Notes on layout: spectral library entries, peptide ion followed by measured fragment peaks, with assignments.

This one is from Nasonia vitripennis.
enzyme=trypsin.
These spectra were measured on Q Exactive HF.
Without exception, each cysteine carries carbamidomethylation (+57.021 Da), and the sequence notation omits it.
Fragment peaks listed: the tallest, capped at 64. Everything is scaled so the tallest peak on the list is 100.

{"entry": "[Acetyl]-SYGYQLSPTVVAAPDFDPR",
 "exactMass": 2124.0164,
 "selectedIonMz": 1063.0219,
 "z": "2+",
 "Mz": [147.113,175.119,193.097,197.128,201.123,207.112,216.098,221.092,221.128,228.133,242.149,249.123,251.150,255.144,272.171,275.102,292.129,293.110,312.153,329.182,332.122,345.144,349.150,350.133,364.233,384.154,423.219,467.190,485.201,495.186,506.259,512.210,513.197,534.268,539.314,608.342,623.245,641.252,643.305,712.331,730.337,736.331,746.344,754.337,817.381,823.360,824.351,841.367,888.419,987.486,1013.487,1086.547,1095.514,1128.547,1129.541,1187.607,1243.627,1284.655,1309.696,1371.685,1484.768,1612.825,1646.834,1647.817],
 "I": [2,7,2,2,1,1,2,5,1,3,3,1,2,1,100,6,5,5,1,4,2,2,7,45,1,2,1,2,5,1,1,8,26,5,3,1,4,8,3,3,2,3,28,18,12,2,1,8,14,14,3,3,1,1,3,1,1,38,2,23,8,3,1,1],
 "ann": ["","y1","internal YG-CO","","internal LS","","","internal YG","","","internal QL","","","y2-NH3","y2","b2-H2O","internal YQ","b2","","internal QLS","b3-H2O","","internal GYQ","b3","","internal YGY","","","a4","b4-H2O","","internal YGYQ","b4","y4","internal PTVVAA","","b5-H2O","b5","","","","b6-H2O","y6","b6","y7","b7-H2O","b7-NH3","b7","y8","y9","","y10","","","","y11","","y12","","y13","y14","y15","",""]}
ID confidence: 0.90